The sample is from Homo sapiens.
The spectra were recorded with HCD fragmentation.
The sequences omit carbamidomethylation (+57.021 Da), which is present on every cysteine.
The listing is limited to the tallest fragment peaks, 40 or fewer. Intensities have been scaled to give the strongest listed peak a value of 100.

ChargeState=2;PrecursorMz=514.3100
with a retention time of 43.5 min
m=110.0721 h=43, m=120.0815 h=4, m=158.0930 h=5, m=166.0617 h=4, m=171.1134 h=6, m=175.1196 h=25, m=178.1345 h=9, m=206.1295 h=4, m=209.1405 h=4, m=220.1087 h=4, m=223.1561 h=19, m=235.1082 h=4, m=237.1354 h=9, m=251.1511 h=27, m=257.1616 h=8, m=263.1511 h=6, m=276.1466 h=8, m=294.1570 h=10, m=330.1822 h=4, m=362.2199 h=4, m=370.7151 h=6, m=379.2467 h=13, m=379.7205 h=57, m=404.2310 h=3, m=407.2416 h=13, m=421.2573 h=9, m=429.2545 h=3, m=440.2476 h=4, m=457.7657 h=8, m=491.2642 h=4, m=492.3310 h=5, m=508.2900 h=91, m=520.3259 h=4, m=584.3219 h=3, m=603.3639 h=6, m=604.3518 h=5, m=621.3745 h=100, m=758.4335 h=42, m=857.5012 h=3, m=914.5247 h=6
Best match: LGVHLSFVR
Probability correct: 99%
Formula: C48H78N14O11
Theoretical neutral mass: 1026.5974 Da
Error: +7.8 ppm
Matched intensity: 92%
Protein's organism: Homo sapiens
Interpreted peaks:
y5 621.3745
y4 508.2900
y6++ 379.7205
Imm-H 110.0721
y6 758.4335
int(HL) 251.1511
y1 175.1196
int(HL-CO) 223.1561
b4 407.2416
a4 379.2467
int(GVH) 294.1570
int(VH) 237.1354
y3 421.2573
y2-NH3 257.1616
y8++ 457.7657
y8 914.5247
b2 171.1134
y6-H2O++ 370.7151
y5-H2O 603.3639
y1-NH3 158.0930
a5 492.3310
y5-NH3 604.3518
int(SF) 235.1082
Imm-F 120.0815
int(VH-CO) 209.1405
b5 520.3259
y4-NH3 491.2642
y7++ 429.2545
y7 857.5012
y3-NH3 404.2310